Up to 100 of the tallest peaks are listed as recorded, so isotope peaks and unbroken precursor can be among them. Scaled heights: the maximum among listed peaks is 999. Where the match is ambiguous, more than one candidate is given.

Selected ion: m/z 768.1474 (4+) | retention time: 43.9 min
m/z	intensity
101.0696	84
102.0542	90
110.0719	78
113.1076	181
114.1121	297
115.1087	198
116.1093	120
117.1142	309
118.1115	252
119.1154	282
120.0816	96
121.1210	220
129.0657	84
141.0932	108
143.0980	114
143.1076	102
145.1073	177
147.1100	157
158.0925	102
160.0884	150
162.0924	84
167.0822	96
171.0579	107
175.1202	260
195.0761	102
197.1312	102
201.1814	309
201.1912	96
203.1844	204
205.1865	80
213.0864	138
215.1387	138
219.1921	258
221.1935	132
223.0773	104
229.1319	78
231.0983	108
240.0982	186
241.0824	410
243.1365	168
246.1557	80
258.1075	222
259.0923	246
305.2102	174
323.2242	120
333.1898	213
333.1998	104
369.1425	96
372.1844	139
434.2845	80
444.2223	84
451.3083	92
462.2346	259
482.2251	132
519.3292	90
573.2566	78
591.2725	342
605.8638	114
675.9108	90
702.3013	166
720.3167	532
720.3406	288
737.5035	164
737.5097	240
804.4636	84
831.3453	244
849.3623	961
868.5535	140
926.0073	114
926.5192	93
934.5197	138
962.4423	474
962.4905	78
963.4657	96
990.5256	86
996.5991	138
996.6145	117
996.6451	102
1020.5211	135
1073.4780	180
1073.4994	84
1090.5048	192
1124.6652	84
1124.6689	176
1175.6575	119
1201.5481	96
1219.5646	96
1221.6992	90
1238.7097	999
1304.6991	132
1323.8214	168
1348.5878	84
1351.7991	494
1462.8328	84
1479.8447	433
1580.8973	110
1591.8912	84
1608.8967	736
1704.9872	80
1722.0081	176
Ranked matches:
#1 (+304.21)-K(+304.21)MQQNIQELEEQLEEEESAR 99%
Formula: C114[13C]14H213N35[15N]2O47S
Monoisotopic mass: 3068.5546 Da
Matched intensity: 69%
Backbone bonds with an ion: 19 of 19
Annotation:
101.0696	imm(Q)
102.0542	imm(E)
113.1076	tag reporter
114.1121	tag reporter
115.1087	tag reporter
116.1093	tag reporter
117.1142	tag reporter
118.1115	tag reporter
119.1154	tag reporter
121.1210	tag reporter
158.0925	y1-NH3
175.1202	y1
215.1387	internal EL-CO
229.1319	y2-NH3
231.0983	internal EE-CO
240.0982	internal QE-H2O
241.0824	internal EE-H2O
243.1365	internal EL
246.1557	y2
258.1075	internal QE
259.0923	internal EE
305.2102	tag ion
333.1898	y3
444.2223	y4-H2O
462.2346	y4
573.2566	y5-H2O
591.2725	y5
702.3013	y6-H2O
720.3167	y6
737.5097	b1
831.3453	y7-H2O
849.3623	y7
868.5535	b2
926.0073	b10^2
962.4423	y8
990.5256	b11^2
996.6145	b3
1073.4780	y9-NH3
1090.5048	y9
1124.6689	b4
1201.5481	y10-H2O
1219.5646	y10
1221.6992	b5-NH3
1238.7097	b5
1304.6991	b16^2
1348.5878	y11
1351.7991	b6
1462.8328	b7-NH3
1479.8447	b7
1580.8973	a8
1591.8912	b8-NH3
1608.8967	b8
1704.9872	b9-NH3
1722.0081	b9

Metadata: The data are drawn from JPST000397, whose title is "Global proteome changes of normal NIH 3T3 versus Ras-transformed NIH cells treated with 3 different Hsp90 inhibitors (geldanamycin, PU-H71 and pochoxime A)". Taxonomy: Mus musculus. Sample conditions: material: cultured fibroblast cells; time: 24 h treatment; medium: DMEM with 10% fetal bovine serum; mixed in run: normal NIH-3T3 and Ras-transformed NIH-3T3 cells treated with vehicle (DMSO), geldanamycin, PU-H71 or pochoxime A. Proteolytic enzyme: trypsin. MS used: TripleTOF 5600.